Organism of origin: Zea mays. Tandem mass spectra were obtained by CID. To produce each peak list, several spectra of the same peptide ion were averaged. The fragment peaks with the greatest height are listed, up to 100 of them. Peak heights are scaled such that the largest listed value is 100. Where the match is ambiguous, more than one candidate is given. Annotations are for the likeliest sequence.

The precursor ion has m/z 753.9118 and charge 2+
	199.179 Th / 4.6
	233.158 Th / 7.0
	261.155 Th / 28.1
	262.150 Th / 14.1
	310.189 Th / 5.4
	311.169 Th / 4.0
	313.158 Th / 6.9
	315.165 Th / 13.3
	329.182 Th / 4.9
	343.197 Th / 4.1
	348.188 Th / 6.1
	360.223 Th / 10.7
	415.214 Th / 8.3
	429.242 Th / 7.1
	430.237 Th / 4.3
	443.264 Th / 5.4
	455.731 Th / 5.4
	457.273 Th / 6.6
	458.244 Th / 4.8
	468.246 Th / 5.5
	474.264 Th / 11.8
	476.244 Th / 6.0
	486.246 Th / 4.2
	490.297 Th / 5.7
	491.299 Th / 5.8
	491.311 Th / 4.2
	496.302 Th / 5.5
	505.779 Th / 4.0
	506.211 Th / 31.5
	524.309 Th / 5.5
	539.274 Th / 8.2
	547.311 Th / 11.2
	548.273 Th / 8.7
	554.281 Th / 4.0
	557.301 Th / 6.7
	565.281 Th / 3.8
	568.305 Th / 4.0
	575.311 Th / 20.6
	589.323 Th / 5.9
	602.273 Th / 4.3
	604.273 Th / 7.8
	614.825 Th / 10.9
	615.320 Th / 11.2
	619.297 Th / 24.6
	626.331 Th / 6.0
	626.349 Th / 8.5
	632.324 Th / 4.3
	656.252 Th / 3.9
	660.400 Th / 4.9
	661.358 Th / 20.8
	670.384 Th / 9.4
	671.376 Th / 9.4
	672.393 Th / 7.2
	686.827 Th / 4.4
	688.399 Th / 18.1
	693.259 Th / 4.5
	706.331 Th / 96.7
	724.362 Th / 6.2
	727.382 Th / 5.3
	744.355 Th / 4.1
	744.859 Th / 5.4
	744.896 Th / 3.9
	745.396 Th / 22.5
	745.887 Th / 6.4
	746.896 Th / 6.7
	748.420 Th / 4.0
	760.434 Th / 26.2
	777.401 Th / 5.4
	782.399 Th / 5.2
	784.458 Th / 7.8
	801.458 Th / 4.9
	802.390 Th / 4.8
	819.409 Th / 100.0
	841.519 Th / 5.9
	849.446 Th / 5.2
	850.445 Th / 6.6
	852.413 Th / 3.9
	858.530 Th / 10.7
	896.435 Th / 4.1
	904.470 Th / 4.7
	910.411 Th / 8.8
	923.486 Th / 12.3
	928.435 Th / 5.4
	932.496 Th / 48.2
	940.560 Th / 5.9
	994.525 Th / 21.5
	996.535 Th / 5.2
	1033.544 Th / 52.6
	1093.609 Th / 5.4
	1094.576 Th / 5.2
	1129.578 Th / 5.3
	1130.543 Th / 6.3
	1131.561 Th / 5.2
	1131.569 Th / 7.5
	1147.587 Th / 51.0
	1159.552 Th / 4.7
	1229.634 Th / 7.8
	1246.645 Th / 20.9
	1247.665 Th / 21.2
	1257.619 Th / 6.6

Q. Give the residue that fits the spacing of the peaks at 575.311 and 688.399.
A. Here the gap is 113.088, a match for leucine or isoleucine (L/I) with its residue mass of 113.084.

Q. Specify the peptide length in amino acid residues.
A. 13 residues long.

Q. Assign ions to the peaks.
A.
| m/z | ion |
|---|---|
| 819.409 | y7 |
| 706.331 | y6 |
| 1033.544 | y9 |
| 1147.587 | y10 |
| 932.496 | y8 |
| 506.211 | y4 |
| 261.155 | b2 |
| 619.297 | y5 |
| 745.396 | prec-NH3²⁺ |
| 1247.665 | y11+i |
| 1246.645 | y11 |
| 575.311 | b5 |
| 688.399 | b6 |
| 262.150 | y2 |
| 315.165 | internal-VNT |
| 474.264 | b4 |
| 547.311 | a5 |
| 615.320 | y11-NH3²⁺ |
| 614.825 | y11-H2O²⁺ |
| 360.223 | b3 |
| 670.384 | b6-H2O |
| 671.376 | b6-NH3 |
| 1229.634 | y11-NH3 |
| 784.458 | b7-NH3 |
| 233.158 | a2 |
| 557.301 | b5-H2O |
| 745.887 | prec-NH3²⁺+i |
| 1130.543 | y10-NH3 |
| 1129.578 | y10-H2O |
| 1131.561 | y10-NH3+i |
| 660.400 | a6 |
| 801.458 | b7 |
| 329.182 | internal-NTL |
| 802.390 | y7-NH3 |
| 458.244 | y8-NH3²⁺ |
| 602.273 | y5-NH3 |
| 311.169 | internal-NTL-H2O |
| 744.896 | prec-H2O²⁺ |
| 565.281 | y10-H2O²⁺ |

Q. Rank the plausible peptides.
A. FLVNTLLSLEDSR [almost certain]